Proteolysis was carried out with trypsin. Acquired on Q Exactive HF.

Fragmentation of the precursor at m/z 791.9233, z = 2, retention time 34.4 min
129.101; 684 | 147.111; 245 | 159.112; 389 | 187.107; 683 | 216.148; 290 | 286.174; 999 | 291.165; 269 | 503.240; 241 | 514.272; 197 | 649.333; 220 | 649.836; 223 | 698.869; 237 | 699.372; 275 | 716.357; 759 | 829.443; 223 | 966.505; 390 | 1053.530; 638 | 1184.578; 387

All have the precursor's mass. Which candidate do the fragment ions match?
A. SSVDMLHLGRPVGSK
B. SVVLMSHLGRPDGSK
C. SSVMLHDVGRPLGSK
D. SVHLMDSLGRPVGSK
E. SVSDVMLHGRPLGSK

Candidate B.

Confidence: confident
Ions assigned: 129.101 = y1-H2O; 147.111 = y1; 159.112 = a2; 187.107 = b2; 286.174 = b3; 291.165 = y3; 503.240 = y5; 649.333 = y12^2+; 649.836 = y12^2+ 13C; 698.869 = y13^2+; 699.372 = y13^2+ 13C; 716.357 = y7; 829.443 = y8; 966.505 = y9; 1053.530 = y10; 1184.578 = y11